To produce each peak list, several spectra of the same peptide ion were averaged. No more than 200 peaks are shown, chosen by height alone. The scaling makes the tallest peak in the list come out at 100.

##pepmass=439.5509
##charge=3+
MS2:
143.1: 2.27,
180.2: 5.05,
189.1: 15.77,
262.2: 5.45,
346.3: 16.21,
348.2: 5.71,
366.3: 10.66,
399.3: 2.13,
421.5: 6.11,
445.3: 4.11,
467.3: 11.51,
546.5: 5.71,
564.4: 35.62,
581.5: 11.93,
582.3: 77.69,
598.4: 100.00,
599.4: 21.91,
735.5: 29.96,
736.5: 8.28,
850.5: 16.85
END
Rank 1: HSELDHLFYR
Assignment confidence: 0.90
Modifications: none
Calculated monoisotopic mass: 1315.6309 Da
Bonds covered: 3 of 9
Order taken from the database: H1-L4, L7-R10
Fragment matches: {"598.4": "y4", "735.5": "y5 +H", "850.5": "y6 +D", "467.3": "b4", "582.3": "b5 +D", "564.4": "b5-H2O", "581.5": "y9-H2O++ or y4-NH3", "599.4": "y4 M+1", "736.5": "y5 M+1"}

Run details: The specimen is from Zea mays. These are HCD spectra. The fragment scans are low resolution (about ±0.5 m/z).